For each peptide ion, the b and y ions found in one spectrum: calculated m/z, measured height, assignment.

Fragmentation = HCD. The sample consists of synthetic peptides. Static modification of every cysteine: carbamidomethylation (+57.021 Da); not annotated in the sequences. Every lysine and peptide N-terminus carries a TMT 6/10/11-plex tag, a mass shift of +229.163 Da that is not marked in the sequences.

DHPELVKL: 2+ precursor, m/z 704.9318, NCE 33
345.197|100.0 [b1]
354.679|1.0 [b4^2+]
411.221|1.0 [b5^2+]
464.307|4.0 [y6^2+]
482.256|100.0 [b2]
489.360|34.0 [y2]
532.837|16.0 [y7^2+]
579.309|2.0 [b3]
588.428|18.0 [y3]
639.385|34.0 [b7^2+]
701.512|23.0 [y4]
708.351|15.0 [b4]
821.435|12.0 [b5]
830.555|9.0 [y5]
920.504|14.0 [b6]
927.608|86.0 [y6]
1064.667|23.0 [y7]

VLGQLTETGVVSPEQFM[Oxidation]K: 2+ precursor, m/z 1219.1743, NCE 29
329.239|54.5 [b1]
376.276|27.3 [y1]
442.323|45.5 [b2]
499.344|18.2 [b3]
523.311|9.1 [y2]
627.403|54.5 [b4]
670.380|18.2 [y3]
740.487|63.6 [b5]
798.438|18.2 [y4]
841.534|36.4 [b6]
970.577|45.5 [b7]
1024.533|54.5 [y6]
1071.625|45.5 [b8]
1111.566|72.7 [y7]
1128.646|27.3 [b9]
1210.634|100.0 [y8]
1227.715|72.7 [b10]
1309.702|9.1 [y9]
1326.783|81.8 [b11]
1366.724|27.3 [y10]
1413.815|54.5 [b12]
1467.771|27.3 [y11]
1596.814|9.1 [y12]
1639.910|9.1 [b14]
1697.862|18.2 [y13]
1810.946|9.1 [y14]

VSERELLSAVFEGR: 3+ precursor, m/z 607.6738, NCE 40
175.119|34.0 [y1]
232.140|100.0 [y2]
304.164|1.1 [y5^2+]
329.239|14.9 [b1]
351.211|19.2 [b4^2+]
361.183|7.4 [y3]
415.732|14.9 [b5^2+]
416.271|6.4 [b2]
472.274|7.4 [b6^2+]
508.251|25.5 [y4]
528.816|7.4 [b7^2+]
545.313|16.0 [b3]
572.332|24.5 [b8^2+]
607.320|33.0 [y5]
607.851|59.6 [b9^2+]
638.854|11.7 [y11^2+]
657.385|52.1 [b10^2+]
678.357|20.2 [y6]
701.414|2.1 [b4]
703.375|2.1 [y12^2+]
730.919|14.9 [b11^2+]
746.891|12.8 [y13^2+]
765.389|55.3 [y7]
795.440|13.8 [b12^2+]
823.951|11.7 [b13^2+]
830.457|1.1 [b5]
878.473|22.3 [y8]
943.541|1.1 [b6]
991.557|10.6 [y9]
1120.600|6.4 [y10]
1143.657|1.1 [b8]
1214.694|4.3 [b9]
1313.763|2.1 [b10]

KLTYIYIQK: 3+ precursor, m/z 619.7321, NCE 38
252.671|1.0 [y2^2+]
294.218|11.0 [b1^2+]
309.213|2.0 [y3^2+]
350.760|14.0 [b2^2+]
376.276|40.0 [y1]
401.284|69.0 [b3^2+]
482.815|100.0 [b4^2+]
504.334|67.0 [y2]
539.357|80.0 [b5^2+]
587.428|6.0 [b1]
617.418|44.0 [y3]
620.889|57.0 [b6^2+]
677.431|11.0 [b7^2+]
700.512|3.0 [b2]
741.460|4.0 [b8^2+]
780.482|39.0 [y4]
801.560|7.0 [b3]
893.566|10.0 [y5]
964.623|9.0 [b4]
1056.629|5.0 [y6]
1077.707|8.0 [b5]
1157.677|3.0 [y7]
1240.771|5.0 [b6]
1270.761|2.0 [y8]
1353.855|2.0 [b7]

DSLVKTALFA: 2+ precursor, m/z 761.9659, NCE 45
237.123|9.0 [y2]
345.197|63.0 [b1]
432.229|73.0 [b2]
501.323|37.0 [b5^2+]
545.313|100.0 [b3]
551.847|48.0 [b6^2+]
587.366|36.0 [b7^2+]
643.908|6.0 [b8^2+]
644.382|55.0 [b4]
879.550|7.0 [y6]
1102.687|3.0 [b6]

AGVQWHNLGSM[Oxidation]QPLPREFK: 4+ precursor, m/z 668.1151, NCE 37
120.081|4.0 [immonium F]
301.207|8.0 [b1]
358.229|22.0 [b2]
376.276|18.0 [y1]
453.274|4.0 [y5^2+]
454.751|11.0 [b6^2+]
457.297|49.0 [b3]
511.772|19.0 [b7^2+]
512.280|10.0 [y11^3+]
523.344|8.0 [y2]
558.342|17.0 [y7^2+]
568.314|3.0 [b8^2+]
585.356|100.0 [b4]
596.825|3.0 [b9^2+]
622.372|3.0 [y8^2+]
640.341|2.0 [b10^2+]
652.387|9.0 [y3]
673.358|2.0 [b16^3+]
767.916|4.0 [y11^2+]
771.435|33.0 [b5]
808.488|1.0 [y4]
824.458|3.0 [y12^2+]
881.480|3.0 [y13^2+]
905.541|6.0 [y5]
908.494|2.0 [b6]
1115.677|10.0 [y7]